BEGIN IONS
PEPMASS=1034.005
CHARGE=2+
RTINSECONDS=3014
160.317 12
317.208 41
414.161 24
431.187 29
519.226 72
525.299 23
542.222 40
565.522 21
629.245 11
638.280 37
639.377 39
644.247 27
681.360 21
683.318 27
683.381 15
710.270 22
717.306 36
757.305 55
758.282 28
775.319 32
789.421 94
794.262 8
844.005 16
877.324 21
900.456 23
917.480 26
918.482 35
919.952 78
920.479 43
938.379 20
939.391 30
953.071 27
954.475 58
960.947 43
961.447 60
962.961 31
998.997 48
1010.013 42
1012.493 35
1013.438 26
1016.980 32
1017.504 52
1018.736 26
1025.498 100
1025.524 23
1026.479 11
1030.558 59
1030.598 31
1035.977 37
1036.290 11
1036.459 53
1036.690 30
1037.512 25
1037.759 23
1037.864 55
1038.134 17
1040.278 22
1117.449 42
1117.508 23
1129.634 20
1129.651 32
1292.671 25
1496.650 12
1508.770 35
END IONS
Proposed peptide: TQGGSQTN[+0.9840]YVLQTEELVAK
Confidence in the match: more likely than not
Alternatives: TQ[+0.9840]GGSQTNYVLQTEELVAK [less likely]
These differ only in where the modification sits.
Peaks accounted for under the best match: 789.42 [y7]; 917.48 [y8]; 1030.56 [y9]; 1129.65 [y10]; 1508.77 [y13]; 431.19 [b5]; 775.32 [b8]; 938.38 [b9]; 900.46 [y8-17]; 414.16 [b5-17]; 542.22 [b6-17]; 757.31 [b8-18]; 758.28 [b8-17]; 1025.50 [precursor-17^2+]

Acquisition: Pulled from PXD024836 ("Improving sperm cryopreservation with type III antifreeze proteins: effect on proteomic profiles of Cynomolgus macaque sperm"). Sample details: organism: Macaca fascicularis; material: sperm. Digestion: trypsin. Mass spectrometer: timsTOF Pro.